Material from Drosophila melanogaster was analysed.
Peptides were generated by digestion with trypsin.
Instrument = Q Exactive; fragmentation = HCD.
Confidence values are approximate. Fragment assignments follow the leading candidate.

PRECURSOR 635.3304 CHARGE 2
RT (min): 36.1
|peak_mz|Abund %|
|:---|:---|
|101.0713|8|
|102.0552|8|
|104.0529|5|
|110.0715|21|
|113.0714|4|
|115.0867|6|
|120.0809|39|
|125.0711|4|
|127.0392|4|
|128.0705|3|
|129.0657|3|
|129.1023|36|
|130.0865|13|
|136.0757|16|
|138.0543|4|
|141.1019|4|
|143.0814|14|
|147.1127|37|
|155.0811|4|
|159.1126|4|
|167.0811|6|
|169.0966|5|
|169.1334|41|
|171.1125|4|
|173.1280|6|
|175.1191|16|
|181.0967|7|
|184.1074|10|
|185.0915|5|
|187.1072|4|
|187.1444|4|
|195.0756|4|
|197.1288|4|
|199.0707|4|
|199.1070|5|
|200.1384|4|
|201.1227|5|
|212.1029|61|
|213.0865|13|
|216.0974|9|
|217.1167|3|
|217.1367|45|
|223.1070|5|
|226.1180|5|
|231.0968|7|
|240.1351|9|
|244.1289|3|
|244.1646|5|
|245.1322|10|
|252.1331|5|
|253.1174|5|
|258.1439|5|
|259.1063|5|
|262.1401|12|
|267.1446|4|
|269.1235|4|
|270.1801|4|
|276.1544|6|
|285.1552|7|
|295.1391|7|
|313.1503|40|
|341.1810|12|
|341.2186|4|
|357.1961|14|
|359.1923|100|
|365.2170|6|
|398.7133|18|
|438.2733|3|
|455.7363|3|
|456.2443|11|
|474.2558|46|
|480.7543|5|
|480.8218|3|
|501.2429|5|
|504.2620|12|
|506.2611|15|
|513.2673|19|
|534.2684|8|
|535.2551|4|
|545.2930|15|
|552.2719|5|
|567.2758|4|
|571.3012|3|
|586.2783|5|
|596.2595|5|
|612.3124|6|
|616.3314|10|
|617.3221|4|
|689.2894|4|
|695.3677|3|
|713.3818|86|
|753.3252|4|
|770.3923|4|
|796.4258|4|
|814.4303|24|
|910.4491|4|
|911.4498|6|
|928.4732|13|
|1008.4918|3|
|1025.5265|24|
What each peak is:
102.0552  imm. E
104.0529  imm. M
115.0867  int(AA-CO)
129.1023  y1-H2O
130.0865  y1-NH3
141.1019  int(PA-CO)
143.0814  int(AA)
147.1127  y1
169.0966  int(PA)
171.1125  int(TP-CO)
181.0967  int(TP-H2O)
184.1074  int(PN-CO)
199.1070  int(TP)
212.1029  int(PN)
213.0865  int(TE-H2O)
216.0974  int(NT)
217.1367  a2
231.0968  int(TE)
240.1351  int(PAA)
245.1322  b2
258.1439  y2-H2O
276.1544  y2
295.1391  int(PNT-H2O)
313.1503  int(PNT)
341.1810  int(TPAA)
357.1961  y7²⁺
359.1923  y3-H2O
398.7133  y8-H2O²⁺
455.7363  y9-H2O²⁺
456.2443  y4-H2O
474.2558  y4
504.2620  y10-H2O²⁺
513.2673  y10²⁺
545.2930  y5
567.2758  int(PAAPTE)
616.3314  y6
695.3677  y7-H2O
713.3818  y7
796.4258  y8-H2O
814.4303  y8
911.4498  y9-NH3
928.4732  y9
1008.4918  y10-NH3
1025.5265  y10
ID: IMPNTPAAPTEK
Chance of being right: 99%
Alternative assignments: none
Mods: none
Molecular formula: C55H92N14O18S
Theoretical neutral mass: 1268.6435 Da
Explained intensity: 68%
Bond coverage: 9 of 11
Taxon: Drosophila melanogaster
Observed mass: 1268.646 Da
Order taken from the database: I1-M2, P9-T10